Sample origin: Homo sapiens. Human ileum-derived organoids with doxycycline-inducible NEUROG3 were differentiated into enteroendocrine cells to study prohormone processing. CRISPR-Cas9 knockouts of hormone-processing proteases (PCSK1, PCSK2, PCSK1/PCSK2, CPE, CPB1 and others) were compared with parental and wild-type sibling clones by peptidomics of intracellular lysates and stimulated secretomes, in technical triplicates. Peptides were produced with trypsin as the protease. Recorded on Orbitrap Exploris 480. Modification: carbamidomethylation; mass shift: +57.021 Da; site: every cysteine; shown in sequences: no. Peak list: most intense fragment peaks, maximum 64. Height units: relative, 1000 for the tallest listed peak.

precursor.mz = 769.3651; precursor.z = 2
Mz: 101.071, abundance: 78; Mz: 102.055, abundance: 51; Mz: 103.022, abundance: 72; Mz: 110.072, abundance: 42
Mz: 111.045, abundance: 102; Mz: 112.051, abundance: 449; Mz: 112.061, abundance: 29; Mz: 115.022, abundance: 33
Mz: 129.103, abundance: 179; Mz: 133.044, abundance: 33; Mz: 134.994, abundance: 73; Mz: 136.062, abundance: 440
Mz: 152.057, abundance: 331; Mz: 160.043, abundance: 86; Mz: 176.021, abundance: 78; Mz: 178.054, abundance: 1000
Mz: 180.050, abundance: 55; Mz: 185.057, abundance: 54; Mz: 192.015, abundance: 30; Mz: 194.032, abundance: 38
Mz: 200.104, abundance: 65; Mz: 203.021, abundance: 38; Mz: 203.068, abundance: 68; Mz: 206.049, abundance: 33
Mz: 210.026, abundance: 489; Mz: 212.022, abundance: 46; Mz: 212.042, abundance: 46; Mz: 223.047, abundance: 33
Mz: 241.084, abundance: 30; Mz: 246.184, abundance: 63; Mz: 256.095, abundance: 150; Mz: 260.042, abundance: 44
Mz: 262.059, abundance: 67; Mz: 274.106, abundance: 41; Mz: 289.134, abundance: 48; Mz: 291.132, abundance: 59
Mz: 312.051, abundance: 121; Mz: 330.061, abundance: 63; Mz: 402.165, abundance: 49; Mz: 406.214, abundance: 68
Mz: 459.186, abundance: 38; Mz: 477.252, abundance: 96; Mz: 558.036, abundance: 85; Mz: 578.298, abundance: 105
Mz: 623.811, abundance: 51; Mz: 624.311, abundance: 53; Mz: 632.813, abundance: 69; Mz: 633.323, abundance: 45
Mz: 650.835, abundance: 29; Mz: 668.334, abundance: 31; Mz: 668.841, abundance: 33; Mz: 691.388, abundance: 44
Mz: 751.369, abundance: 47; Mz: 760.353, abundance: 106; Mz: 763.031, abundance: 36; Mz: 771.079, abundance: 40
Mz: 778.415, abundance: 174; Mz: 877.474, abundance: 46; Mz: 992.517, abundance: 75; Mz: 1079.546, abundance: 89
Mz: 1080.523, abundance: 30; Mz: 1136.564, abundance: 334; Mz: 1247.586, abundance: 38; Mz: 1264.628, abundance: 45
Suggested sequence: DSAQGSDVSLTACKV
Assignment confidence: confident, 99%
Chemical formula: C61H104N18O26S
Calculated mass: 1536.7090 Da
Error: +4.3 ppm
Explained intensity: 31%
Bonds covered: 12 of 14
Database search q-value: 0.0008
From protein: HLA class I histocompatibility antigen, A alpha chain (HLA-A, P04439)
Species: Homo sapiens
Interpreted peaks:
| m/z | ion |
|---|---|
| 101.071 | Imm-Q |
| 133.044 | Imm-C(cam) |
| 185.057 | b2-H2O |
| 203.068 | b2 |
| 246.184 | y2 |
| 256.095 | b3-H2O |
| 274.106 | b3 |
| 402.165 | b4 |
| 406.214 | y3 |
| 459.186 | b5 |
| 477.252 | y4 |
| 578.298 | y5 |
| 623.811 | y12-H2O++ |
| 624.311 | y12-NH3++ |
| 632.813 | y12++ |
| 668.334 | y13++ |
| 668.841 | y13++ isotope |
| 691.388 | y6 |
| 760.353 | parent-H2O++ |
| 778.415 | y7 |
| 877.474 | y8 |
| 992.517 | y9 |
| 1079.546 | y10 |
| 1136.564 | y11 |
| 1247.586 | y12-NH3 |
| 1264.628 | y12 |